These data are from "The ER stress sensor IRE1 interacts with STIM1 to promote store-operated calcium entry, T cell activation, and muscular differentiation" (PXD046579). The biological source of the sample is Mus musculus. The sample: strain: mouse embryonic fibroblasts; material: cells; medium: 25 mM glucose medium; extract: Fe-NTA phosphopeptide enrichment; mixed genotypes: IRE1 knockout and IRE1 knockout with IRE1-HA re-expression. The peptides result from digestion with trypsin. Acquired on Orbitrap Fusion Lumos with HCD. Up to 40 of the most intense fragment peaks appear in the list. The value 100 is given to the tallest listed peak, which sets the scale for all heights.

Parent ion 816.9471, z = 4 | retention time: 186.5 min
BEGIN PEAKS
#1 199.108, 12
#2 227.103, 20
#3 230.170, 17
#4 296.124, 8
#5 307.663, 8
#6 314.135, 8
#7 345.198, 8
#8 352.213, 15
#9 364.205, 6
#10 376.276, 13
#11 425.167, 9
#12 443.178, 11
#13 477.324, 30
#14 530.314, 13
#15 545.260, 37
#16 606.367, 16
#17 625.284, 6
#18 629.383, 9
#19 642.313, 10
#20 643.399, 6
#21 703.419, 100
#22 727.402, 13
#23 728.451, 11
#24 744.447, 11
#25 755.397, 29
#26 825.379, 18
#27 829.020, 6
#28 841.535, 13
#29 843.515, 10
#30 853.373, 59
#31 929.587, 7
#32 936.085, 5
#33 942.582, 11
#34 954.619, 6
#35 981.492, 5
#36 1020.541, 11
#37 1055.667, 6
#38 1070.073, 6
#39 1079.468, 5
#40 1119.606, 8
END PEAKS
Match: (tmt)-DMS(ph)PLPESEVTLGK(tmt)DVVILPETK(tmt) [confident]
PTMs: a TMT 6/10/11-plex tag on the N-terminus, phosphorylation on S3, a TMT 6/10/11-plex tag on K14 and a TMT 6/10/11-plex tag on K23 | Precursor error: +0.3 ppm | Matched intensity: 82% | Bond coverage: 10 of 22 | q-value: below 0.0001 | Observed mass: 3263.759 Da | Order not fixed by the main ion series: M2-L5, P6-E7, S8-V10, T11-L12, G13-V17
Peaks accounted for: int(PE-CO) (199.11); int(PE) (227.10); intact tag (230.17); int(PES-H2O) (296.12); int(PES) (314.14); b1 (345.20); y4^2 (352.21); y1 (376.28); int(PESE) (443.18); y2 (477.32); int(GK(tmt)D) (530.31); b3-H3PO4 (545.26); y3 (606.37); int(GK(tmt)DV) (629.38); b4-H3PO4 (642.31); int(LGK(tmt)D) (643.40); y4 (703.42); b5-H3PO4 (755.40); a5 (825.38); y11^2 (829.02); b5 (853.37); y6 (929.59); y13^2 (936.09); b7-H3PO4 (981.49); b15-H3PO4^2 (1020.54); b16-H3PO4^2 (1070.07); b7 (1079.47); b17-H3PO4^2 (1119.61)